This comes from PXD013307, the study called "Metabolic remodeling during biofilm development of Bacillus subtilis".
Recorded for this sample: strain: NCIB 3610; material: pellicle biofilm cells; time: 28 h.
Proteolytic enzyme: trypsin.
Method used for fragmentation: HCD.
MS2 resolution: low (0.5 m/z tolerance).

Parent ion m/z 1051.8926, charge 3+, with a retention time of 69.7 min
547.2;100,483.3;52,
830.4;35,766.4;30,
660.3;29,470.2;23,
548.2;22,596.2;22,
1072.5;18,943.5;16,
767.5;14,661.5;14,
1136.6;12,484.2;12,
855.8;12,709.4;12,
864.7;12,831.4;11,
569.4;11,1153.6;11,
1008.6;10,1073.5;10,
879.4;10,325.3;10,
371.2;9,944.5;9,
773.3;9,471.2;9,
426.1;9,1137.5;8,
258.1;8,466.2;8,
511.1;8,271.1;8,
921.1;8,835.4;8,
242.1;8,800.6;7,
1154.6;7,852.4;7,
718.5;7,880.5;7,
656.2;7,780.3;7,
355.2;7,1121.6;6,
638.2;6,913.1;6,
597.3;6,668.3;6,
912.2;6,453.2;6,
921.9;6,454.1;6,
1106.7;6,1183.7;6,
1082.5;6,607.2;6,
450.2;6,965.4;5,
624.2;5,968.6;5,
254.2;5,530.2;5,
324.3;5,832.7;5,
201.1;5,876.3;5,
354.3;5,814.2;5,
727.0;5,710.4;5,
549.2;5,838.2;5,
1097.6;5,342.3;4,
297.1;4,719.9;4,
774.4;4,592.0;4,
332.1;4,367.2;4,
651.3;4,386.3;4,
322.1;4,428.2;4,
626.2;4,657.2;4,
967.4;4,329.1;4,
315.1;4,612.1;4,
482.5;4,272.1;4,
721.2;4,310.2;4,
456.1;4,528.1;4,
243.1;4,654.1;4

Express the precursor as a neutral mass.
3152.656 Da = 3 × (m/z − 1.00728).

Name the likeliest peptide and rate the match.
QAAAEGKPVLGVC[Carbamidomethyl]NGFQILQELGLLPGAM[Oxidation]R
Probability correct: 0.99

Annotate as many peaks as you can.
322.1 -> y2, 450.2 -> y4, 547.2 -> y5, 660.3 -> y6, 773.3 -> y7, 830.4 -> y8, 943.5 -> y9, 1072.5 -> y10, 271.1 -> b3, 342.3 -> b4, 528.1 -> b6, 656.2 -> b7, 852.4 -> b9, 965.4 -> b10, 483.3 -> b10(2+), 1121.6 -> b12, 864.7 -> b17(2+), 530.2 -> y5-17, 453.2 -> b5-18, 511.1 -> b6-17, 835.4 -> b9-17, 1153.6 -> b22-18(2+), 855.8 -> b17-17(2+) or b17-18(2+), 548.2 -> y5 M+1, 774.4 -> y7 M+1, 831.4 -> y8 M+1, 944.5 -> y9 M+1, 1073.5 -> y10 M+1

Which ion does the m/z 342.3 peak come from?
The ion b4 gives the peak at m/z 342.3; it corresponds to the first 4 residues (QAAA), charge 1+.

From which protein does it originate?
Phosphoribosylformylglycinamidine synthase subunit PurQ (purQ, P12041), residues 74 to 103.

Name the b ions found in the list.
b3, b4, b6, b7, b9, b10, b12 and b17.

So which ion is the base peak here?
The ion at m/z 547.2 is y5, corresponding to the last 5 residues (PGAMR), charge 1+.